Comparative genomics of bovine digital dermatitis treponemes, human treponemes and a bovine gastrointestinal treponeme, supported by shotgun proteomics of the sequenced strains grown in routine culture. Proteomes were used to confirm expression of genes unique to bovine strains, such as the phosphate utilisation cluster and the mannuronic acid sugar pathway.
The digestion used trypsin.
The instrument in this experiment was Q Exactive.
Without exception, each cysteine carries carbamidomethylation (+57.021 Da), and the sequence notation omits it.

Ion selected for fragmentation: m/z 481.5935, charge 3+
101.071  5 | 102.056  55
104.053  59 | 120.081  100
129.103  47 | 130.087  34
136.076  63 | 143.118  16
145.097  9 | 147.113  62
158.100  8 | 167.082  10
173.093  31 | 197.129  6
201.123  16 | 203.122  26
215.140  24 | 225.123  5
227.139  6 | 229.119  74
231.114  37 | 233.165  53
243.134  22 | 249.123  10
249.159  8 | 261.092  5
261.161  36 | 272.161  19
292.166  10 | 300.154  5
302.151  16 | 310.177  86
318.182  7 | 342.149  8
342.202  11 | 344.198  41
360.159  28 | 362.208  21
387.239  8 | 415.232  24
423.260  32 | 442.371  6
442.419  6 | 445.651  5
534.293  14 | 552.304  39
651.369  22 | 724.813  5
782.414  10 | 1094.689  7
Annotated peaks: {"imm(E)": 102.056, "imm(M)": 104.053, "imm(F)": 120.081, "y1-H2O": 129.103, "y1-NH3": 130.087, "imm(Y)": 136.076, "internal TA-CO": 145.097, "y1": 147.113, "internal TA": 173.093, "internal VE-CO": 201.123, "internal EL-CO": 215.140, "internal EL-H2O": 225.123, "internal VE": 229.119, "internal FT-H2O": 231.114, "a2": 233.165, "internal EL": 243.134, "internal FT": 249.123, "internal EM": 261.092, "b2": 261.161, "internal TAV": 272.161, "y2-H2O": 292.166, "internal AVE": 300.154, "y2": 310.177, "internal VEM-H2O": 342.149, "internal VEL": 342.202, "b3-H2O": 344.198, "internal VEM": 360.159, "b3": 362.208, "b4-H2O": 415.232, "y3": 423.260, "y4-H2O": 534.293, "y4": 552.304, "y5": 651.369, "y6": 782.414}
Assignment: LFTAVEMVELYK (confidence 99%)
Modifications: none
Elemental formula: C68H107N13O19S
Monoisotopic mass: 1441.7527 Da
Share of listed intensity explained: 88%
Bonds covered: 8 of 11
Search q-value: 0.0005
Source protein: Enolase (eno, A0AAE6M6D2)
Residues: 266-277